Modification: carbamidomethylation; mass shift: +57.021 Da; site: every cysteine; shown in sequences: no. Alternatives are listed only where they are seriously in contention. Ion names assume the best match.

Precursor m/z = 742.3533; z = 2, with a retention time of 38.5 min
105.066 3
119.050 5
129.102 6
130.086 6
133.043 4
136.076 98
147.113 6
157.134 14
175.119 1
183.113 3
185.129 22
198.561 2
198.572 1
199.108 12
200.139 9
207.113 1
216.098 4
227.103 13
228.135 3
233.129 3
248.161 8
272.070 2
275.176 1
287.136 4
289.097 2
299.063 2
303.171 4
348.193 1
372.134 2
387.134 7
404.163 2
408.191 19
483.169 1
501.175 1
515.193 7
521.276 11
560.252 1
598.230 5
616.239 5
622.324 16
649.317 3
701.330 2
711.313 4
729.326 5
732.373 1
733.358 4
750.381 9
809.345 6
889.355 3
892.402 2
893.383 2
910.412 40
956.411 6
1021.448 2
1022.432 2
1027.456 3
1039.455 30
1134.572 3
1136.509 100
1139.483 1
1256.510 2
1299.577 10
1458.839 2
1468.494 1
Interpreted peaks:
* 147.113 = y1+
* 248.161 = y2+
* 408.191 = y3+
* 521.276 = y4+
* 622.324 = y5+
* 750.381 = y6+
* 910.412 = y7+
* 1039.455 = y8+
* 1136.509 = y9+
* 1299.577 = y10+
* 185.129 = b2+
* 348.193 = b3+
* 129.102 = y1-H2O+
* 130.086 = y1-NH3+
* 732.373 = y6-H2O+
* 892.402 = y7-H2O+
* 893.383 = y7-NH3+
* 1021.448 = y8-H2O+
* 1022.432 = y8-NH3+
* 157.134 = a2+
* 199.108 = int PE-CO
* 227.103 = int PE
* 289.097 = int CQ
* 387.134 = int PEC
* 515.193 = int PECQ
* 616.239 = int PECQT
* 729.326 = int PECQTL
* 133.043 = imm C(cam)
* 136.076 = imm Y
Putative IDs: {"LAYPECQTLCTK": "99%"}
Elemental formula: C63H102N16O21S2; Theoretical neutral mass: 1482.6847 Da; Backbone bonds with an ion: 10 of 11; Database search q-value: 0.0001; Observed mass: 1482.692 Da

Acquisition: The biological material was derived from Schistosoma mansoni. Conditions of this sample: material: esophageal fragment; time: adult, 45 days after mouse infection. Enzymatic digestion was performed using trypsin.